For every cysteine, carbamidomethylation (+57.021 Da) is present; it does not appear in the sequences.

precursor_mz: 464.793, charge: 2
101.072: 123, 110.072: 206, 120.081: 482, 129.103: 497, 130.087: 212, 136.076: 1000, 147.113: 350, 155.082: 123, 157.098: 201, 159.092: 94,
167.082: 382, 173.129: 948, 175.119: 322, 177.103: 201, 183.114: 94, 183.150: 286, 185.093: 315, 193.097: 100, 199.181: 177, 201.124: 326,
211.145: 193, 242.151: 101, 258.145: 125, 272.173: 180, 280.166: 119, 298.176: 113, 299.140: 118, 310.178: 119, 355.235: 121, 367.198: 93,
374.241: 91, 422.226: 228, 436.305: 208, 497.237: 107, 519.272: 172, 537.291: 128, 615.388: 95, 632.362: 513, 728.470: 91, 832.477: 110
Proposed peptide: SLLIQVQK, firm, 99%
Mods: none | Calculated monoisotopic mass: 927.5753 Da | Bonds covered: 4 of 7 | Protein match: NCA2-domain-containing protein (NCU06403, Q7S9E4) | Observed mass: 927.571 Da | Residues whose order the peaks leave open: S1-L2, I4-Q5, V6-Q7
Peaks accounted for: 173.13 a2+ | 129.10 y1-H2O+ | 147.11 y1+ | 201.12 b2+ | 130.09 y1-NH3+ | 258.15 y2-NH3+ | 101.07 Q immonium | 355.24 int(LIQ) | 615.39 y5+ | 183.11 b2-H2O+ | 728.47 y6+ | 374.24 y3+

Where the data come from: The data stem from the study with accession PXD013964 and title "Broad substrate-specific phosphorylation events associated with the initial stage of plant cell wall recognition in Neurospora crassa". The sample originates from Neurospora crassa. The sample: strain: FGSC 2489; genotype: wild type; medium: Vogel's salts, pre-grown on 2% sucrose; treatment: D-xylose; dose: 2 mM; time: 2 minute. Proteolytic enzyme: trypsin. Instrument: Q Exactive.